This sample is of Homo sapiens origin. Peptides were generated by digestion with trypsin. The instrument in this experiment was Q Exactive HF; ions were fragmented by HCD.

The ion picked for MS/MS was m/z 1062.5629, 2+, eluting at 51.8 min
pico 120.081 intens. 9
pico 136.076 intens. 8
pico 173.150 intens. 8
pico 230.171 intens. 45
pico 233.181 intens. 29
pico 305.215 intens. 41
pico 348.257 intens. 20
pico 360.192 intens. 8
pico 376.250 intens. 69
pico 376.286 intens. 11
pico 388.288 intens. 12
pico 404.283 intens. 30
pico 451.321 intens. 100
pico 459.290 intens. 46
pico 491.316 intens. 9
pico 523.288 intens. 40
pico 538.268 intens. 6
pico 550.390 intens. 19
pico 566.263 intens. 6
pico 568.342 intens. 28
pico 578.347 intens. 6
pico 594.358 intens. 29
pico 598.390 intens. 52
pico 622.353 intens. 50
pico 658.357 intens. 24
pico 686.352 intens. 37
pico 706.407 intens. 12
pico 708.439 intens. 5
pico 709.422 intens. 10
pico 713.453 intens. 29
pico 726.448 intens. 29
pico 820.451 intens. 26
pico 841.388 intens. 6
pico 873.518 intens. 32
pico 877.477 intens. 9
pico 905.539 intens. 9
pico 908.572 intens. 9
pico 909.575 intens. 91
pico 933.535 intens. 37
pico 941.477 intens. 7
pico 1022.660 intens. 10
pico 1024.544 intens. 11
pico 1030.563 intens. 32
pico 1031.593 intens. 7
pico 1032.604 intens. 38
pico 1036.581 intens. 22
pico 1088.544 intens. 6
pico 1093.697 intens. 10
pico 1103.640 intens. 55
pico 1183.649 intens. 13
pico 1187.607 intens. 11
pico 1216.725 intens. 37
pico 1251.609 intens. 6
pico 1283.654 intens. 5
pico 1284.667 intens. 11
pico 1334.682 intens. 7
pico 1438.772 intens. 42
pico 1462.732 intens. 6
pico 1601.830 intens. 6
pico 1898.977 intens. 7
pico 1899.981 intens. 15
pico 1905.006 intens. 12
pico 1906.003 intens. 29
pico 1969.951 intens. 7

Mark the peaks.
y1 +K[TMTpro] at 451.321 | y2 +F at 598.390 | y3 +Q at 726.448 | y4 +F at 873.518 | y5 +Y at 1036.581 | y6 +F at 1183.649 | y9 +PGT at 1438.772 | y10 +Y at 1601.830 | b1 +[TMTpro]-A at 376.250 | b2 +M[Oxidation] at 523.288 | b3 +Y at 686.352 | b6 +PGT at 941.477 | b7 +F at 1088.544 | b8 +Y at 1251.609 | y3-H2O at 708.439 | y3-NH3 at 709.422 | b2-CH4SO at 459.290 | b3-CH4SO at 622.353 | b6-CH4SO at 877.477 | b7-CH4SO at 1024.544 | b8-CH4SO at 1187.607 | b9-CH4SO at 1334.682 | b10-CH4SO at 1462.732 | a1 at 348.257 | a3 at 658.357 | precursor-CH4SO^2 at 1030.563 | int(PGTFY) at 566.263 | Imm-F at 120.081 | Imm-Y at 136.076 | cleaved tag at 305.215

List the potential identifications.
[TMTpro]-AM[Oxidation]YPGTFYFQFK[TMTpro]
Chance of being right: 99%

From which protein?
DNA dC->dU-editing enzyme APOBEC-3C (APOBEC3C, Q9NRW3), residues 11 to 22.